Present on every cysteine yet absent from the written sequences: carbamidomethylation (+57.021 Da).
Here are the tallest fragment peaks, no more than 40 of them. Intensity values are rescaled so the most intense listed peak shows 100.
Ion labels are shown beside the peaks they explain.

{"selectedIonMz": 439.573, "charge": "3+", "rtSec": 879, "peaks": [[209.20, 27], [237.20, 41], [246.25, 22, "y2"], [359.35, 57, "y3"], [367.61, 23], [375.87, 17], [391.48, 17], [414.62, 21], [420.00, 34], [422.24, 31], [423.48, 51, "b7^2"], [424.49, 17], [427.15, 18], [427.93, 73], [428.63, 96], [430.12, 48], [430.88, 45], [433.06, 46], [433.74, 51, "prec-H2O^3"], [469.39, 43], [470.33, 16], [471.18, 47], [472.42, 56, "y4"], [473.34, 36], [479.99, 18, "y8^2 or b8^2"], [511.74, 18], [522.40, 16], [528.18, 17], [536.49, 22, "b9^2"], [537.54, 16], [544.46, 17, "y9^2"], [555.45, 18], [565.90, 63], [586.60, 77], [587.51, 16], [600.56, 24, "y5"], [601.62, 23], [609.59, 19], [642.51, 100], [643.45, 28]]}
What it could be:
1. TKEEDNQLIVK (prob. 99%)
Mods: none | Calculated monoisotopic mass: 1315.6983 Da | Cleavages seen: 5 of 10 | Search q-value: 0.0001 | Source protein: CD82 antigen (Cd82, O70352) | Protein positions: 179-189 | Protein's organism: Rattus norvegicus | Precursor neutral mass: 1315.697 Da | Residues the ladder does not order: T1-K2, E3-N6, V10-K11

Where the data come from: organism=Rattus norvegicus. Sample conditions: material: neonatal rat cardiomyocytes, membrane protein fraction. Cleaved with trypsin. Acquisition instrument: Orbitrap Fusion Lumos. The fragment scans are low resolution (about ±0.5 m/z).